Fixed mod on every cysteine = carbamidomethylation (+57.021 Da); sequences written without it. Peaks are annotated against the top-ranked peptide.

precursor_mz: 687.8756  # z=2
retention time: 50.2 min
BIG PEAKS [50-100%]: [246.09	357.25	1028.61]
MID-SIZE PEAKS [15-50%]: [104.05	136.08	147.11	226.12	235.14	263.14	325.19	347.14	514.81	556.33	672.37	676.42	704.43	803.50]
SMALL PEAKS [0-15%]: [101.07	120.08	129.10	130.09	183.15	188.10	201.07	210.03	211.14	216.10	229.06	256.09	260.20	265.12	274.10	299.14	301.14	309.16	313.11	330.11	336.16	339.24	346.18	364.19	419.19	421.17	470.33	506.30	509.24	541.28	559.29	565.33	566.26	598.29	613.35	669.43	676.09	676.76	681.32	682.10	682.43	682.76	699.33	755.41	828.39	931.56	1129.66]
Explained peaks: y3 = 357.25, b2 = 246.09, y9 = 1028.61, y9^2 = 514.81, immonium M = 104.05, int PQ = 226.12, b3 = 347.14, y1 = 147.11, y7 = 803.50, y6 = 704.43, int PQVSFI = 672.37, int PQV = 325.19, y10-H2O^2 = 556.33, immonium F = 120.08, int PQVSF = 559.29, int NT = 216.10, y8 = 931.56, b2-NH3 = 229.06, y1-H2O = 129.10, y10 = 1129.66, y4 = 470.33, int IP = 211.14, int IP-CO = 183.15, y1-NH3 = 130.09, y2 = 260.20, y10^2 = 565.33, b3-NH3 = 330.11, int NT-CO = 188.10, y3-H2O = 339.24, immonium Q = 101.07, y9-NH3^2 = 506.30, y11-H2O^2 = 613.35
Leading candidate: MNTPQVSFIPLK
Est. probability: 99%
Monoisotopic mass: 1373.7377 Da | Error: -0.8 ppm | Backbone bonds with an ion: 9 of 11 | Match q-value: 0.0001 | Taxon: Synechocystis sp. | Neutral mass: 1373.737 Da | Stretches of unproven order: M1-N2, S7-F8

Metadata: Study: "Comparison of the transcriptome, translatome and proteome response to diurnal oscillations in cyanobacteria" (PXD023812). The origin of the sample is Synechocystis sp. PCC 6803 substr. GT-I. Proteins were digested with trypsin. Note that the data were acquired on Q Exactive HF with HCD fragmentation.